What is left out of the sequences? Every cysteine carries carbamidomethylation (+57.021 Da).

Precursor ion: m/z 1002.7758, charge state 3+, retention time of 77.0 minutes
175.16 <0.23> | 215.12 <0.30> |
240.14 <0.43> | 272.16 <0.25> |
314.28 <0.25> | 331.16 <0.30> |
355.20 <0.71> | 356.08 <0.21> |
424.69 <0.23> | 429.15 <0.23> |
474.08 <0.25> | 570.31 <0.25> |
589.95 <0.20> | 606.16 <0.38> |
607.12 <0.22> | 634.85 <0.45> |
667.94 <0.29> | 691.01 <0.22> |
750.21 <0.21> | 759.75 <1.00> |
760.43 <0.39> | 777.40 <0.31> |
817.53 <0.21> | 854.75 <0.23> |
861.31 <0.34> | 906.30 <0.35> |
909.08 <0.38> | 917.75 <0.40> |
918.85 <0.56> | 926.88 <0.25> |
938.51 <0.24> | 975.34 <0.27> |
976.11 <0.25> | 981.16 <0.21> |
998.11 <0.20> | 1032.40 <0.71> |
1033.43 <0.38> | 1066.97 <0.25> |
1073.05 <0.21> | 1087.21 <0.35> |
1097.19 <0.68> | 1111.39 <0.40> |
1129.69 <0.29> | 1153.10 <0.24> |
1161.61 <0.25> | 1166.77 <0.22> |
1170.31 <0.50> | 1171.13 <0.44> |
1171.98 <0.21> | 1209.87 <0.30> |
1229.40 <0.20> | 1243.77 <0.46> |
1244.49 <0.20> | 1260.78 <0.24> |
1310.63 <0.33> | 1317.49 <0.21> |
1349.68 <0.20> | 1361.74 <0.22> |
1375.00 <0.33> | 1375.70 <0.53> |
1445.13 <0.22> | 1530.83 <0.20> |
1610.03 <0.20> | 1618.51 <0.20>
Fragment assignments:
- y1, 175.16
- y2, 331.16
- y4, 606.16
- y9 2+, 570.31
- y10 2+, 634.85
- y12 2+, 759.75
- y13 2+, 817.53
- y15 2+, 918.85
- y17 2+, 1032.40
- y18 2+, 1097.19
- y19 2+, 1170.31
- y20 2+, 1243.77
- y21 2+, 1317.49
- y22 2+, 1375.00
- y3-NH3, 429.15
- y19-H2O 2+, 1161.61
Best candidate: EQDFFFELDAMDHLQ(+0.98)SFIADCDRR - probable, 85%; else anything else - unlikely, 15%
Mods: deamidation on Q15 | Molecular formula: C131H188N34O44S2 | Calculated mass: 3005.2960 Da | Explained intensity: 33% | From protein: Putative RNA-binding protein Luc7-like 2 (LUC7L2, Q9Y383) | Residues: 77-100 | Organism: Homo sapiens | Precursor neutral mass: 3005.306 Da

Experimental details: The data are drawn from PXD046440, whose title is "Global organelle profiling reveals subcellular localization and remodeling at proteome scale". The study covers Homo sapiens and Human coronavirus OC43. Conditions of this sample: strain: HEK293; material: cells. The protein sample was treated with trypsin for digestion. Note that the data were acquired on Orbitrap Fusion Lumos with HCD fragmentation. The fragment scans are low resolution (about ±0.5 m/z).